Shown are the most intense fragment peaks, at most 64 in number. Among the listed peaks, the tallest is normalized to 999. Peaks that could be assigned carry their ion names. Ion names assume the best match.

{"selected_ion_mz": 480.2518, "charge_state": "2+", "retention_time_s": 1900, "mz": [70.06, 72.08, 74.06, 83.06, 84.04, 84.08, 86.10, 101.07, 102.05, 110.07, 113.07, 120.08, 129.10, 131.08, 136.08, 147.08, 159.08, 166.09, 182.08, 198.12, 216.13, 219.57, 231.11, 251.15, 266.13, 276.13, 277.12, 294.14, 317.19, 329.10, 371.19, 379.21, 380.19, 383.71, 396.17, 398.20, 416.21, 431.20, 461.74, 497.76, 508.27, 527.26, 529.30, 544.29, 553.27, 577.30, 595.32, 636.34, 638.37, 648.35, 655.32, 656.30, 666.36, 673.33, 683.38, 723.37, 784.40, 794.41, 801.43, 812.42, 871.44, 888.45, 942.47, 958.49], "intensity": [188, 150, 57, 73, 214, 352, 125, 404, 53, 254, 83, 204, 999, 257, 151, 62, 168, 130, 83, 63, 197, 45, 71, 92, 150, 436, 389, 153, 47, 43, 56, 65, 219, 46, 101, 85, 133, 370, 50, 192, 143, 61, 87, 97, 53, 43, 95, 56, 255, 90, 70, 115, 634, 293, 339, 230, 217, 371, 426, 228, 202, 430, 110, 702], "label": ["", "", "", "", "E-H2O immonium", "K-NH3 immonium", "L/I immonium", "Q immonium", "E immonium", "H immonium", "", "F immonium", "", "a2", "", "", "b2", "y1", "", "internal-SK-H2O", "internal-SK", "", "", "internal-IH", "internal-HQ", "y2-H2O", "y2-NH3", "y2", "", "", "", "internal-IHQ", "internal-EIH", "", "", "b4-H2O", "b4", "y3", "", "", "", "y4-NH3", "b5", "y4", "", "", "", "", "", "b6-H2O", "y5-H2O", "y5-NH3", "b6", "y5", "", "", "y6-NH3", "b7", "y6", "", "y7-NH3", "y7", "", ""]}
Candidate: ASKEIHQF
Confidence: firm
Molecular formula: C43H66N12O13
Precursor error: +1.9 ppm
Backbone bonds with an ion: 7 of 7
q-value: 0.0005
Species: Homo sapiens
Observed mass: 958.489 Da
Order not fixed by the main ion series: none

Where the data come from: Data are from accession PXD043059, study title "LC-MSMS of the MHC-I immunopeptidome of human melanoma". Organism: Homo sapiens. Conditions of this sample: extract: MHC class I immunoprecipitated peptides. The peptides were not produced by a protease digestion step. Instrument: orbitrap.